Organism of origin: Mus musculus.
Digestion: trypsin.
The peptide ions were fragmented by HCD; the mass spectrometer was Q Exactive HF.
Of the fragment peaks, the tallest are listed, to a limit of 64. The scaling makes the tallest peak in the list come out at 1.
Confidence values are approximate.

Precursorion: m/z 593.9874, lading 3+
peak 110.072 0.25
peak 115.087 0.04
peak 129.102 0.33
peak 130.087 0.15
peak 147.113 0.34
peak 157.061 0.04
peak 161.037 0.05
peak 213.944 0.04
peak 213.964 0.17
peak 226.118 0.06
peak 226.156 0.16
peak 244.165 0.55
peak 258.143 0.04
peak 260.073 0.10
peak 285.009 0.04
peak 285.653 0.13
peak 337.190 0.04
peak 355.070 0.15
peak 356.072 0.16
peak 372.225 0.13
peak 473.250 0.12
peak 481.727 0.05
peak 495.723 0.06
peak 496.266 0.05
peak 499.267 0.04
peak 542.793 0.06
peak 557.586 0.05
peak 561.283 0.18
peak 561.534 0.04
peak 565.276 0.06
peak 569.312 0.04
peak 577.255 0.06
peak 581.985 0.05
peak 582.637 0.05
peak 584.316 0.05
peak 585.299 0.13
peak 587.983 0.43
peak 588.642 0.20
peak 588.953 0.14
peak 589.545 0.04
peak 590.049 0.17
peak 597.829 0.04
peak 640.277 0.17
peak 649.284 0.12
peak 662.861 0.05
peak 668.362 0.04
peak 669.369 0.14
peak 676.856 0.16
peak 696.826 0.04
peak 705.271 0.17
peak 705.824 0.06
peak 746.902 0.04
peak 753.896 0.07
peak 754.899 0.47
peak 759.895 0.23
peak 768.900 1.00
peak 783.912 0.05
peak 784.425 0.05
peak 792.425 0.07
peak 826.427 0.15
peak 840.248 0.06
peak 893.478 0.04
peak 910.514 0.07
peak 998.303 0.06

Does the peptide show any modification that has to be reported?
Modifications to report: none.

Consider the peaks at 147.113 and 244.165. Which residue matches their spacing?
The observed gap, 97.052, agrees with the residue mass of proline (P), 97.053.

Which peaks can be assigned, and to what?
| m/z | ion |
|---|---|
| 129.102 | y1-18 |
| 130.087 | y1-17 |
| 147.113 | y1 |
| 226.156 | y2-18 |
| 244.165 | y2 |
| 285.653 | b6^2+ |
| 473.250 | b5 |
| 587.983 | p-18^3+ |
| 597.829 | b12^2+ |
| 669.369 | b7 |
| 676.856 | b14^2+ |
| 759.895 | b16-18^2+ |
| 768.900 | b16^2+ |
| 783.912 | y16^2+ |
| 893.478 | y9-17 |
| 910.514 | y9 |

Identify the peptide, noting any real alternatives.
GRTASPVNSPARGTPSPK - 99%

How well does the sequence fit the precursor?
The theoretical m/z is 593.9869, which gives an error of +0.9 ppm.

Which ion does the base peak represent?
m/z: 768.900 | Ion: b16^2+ | Description: the first 16 residues (GRTASPVNSPARGTPS), charge 2+

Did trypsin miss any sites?
2; cleavage was missed after R2 and R12.